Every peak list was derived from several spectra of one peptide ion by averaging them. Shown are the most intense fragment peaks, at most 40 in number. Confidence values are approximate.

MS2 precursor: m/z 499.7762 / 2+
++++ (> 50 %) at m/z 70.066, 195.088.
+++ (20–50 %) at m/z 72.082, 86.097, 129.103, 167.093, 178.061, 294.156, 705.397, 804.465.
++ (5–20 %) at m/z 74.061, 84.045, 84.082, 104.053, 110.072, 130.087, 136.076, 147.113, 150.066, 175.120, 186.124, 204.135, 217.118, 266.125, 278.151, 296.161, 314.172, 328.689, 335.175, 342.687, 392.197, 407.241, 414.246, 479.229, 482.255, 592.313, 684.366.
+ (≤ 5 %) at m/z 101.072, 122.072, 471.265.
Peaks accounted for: 72.08 imm V | 84.08 imm K-NH3 | 86.10 imm L/I | 104.05 imm M | 110.07 imm H | 129.10 y1-H2O | 130.09 y1-NH3 | 147.11 y1 | 167.09 a2 | 186.12 y2-H2O | 195.09 b2 | 204.14 y2 | 294.16 b3 | 335.18 y3 | 392.20 y4 | 407.24 b4 | 471.27 y9++ | 479.23 y5 | 592.31 y6 | 705.40 y7 | 804.47 y8
Peptide call: GHVILSGMGK
P(correct): 0.99
Other candidates: none
Modified residues: none | Formula: C43H75N13O12S | Bonds covered: 9 of 9 | Stretches of unproven order: none

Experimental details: Sample from Escherichia coli. Acquired with HCD fragmentation.